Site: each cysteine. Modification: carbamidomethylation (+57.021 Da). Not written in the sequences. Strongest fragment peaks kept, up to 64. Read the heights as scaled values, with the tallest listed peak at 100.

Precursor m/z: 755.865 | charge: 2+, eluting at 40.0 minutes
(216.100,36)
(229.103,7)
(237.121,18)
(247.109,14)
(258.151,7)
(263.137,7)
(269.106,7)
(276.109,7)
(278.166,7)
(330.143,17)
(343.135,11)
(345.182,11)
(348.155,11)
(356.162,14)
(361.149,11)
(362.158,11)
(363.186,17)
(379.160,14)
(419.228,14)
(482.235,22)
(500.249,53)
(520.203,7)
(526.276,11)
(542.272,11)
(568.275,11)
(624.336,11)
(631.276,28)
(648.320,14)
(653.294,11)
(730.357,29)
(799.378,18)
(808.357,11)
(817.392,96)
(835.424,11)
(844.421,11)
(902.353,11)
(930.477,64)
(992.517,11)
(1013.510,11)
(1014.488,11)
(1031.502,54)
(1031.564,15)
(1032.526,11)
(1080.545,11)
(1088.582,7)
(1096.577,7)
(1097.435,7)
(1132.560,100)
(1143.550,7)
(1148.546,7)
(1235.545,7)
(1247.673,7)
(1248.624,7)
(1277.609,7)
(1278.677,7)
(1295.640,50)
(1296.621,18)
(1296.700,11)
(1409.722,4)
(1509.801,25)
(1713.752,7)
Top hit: NTYTTLSVMHSEK (confidence 0.99)
Mods: none; Molecular formula: C64H103N17O23S; Backbone bonds with an ion: 9 of 12; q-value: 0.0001; Taxon: Oncorhynchus mykiss
Interpreted peaks: b2 at 216.100; internal MH at 269.106; y3-18 at 345.182; b3-18 at 361.149; y3 at 363.186; b3 at 379.160; y4-18 at 482.235; y4 at 500.249; y5 at 631.276; y11^2+ at 648.320; y6 at 730.357; y7-18 at 799.378; y7 at 817.392; y8 at 930.477; y9-18 at 1013.510; y9-17 at 1014.488; y9 at 1031.502; y10 at 1132.560; b10 at 1148.546; y11-18 at 1277.609; y11 at 1295.640

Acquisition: Sample species: Oncorhynchus mykiss. Sample details: material: posterior intestinal mucosa; treatment: Yersinia ruckeri biotype 1 (CSF007-82) bath exposure; time: 3 days post exposure; extract: FASP tryptic digest. Protease used: trypsin. The experiment used TripleTOF 5600 as its mass spectrometer.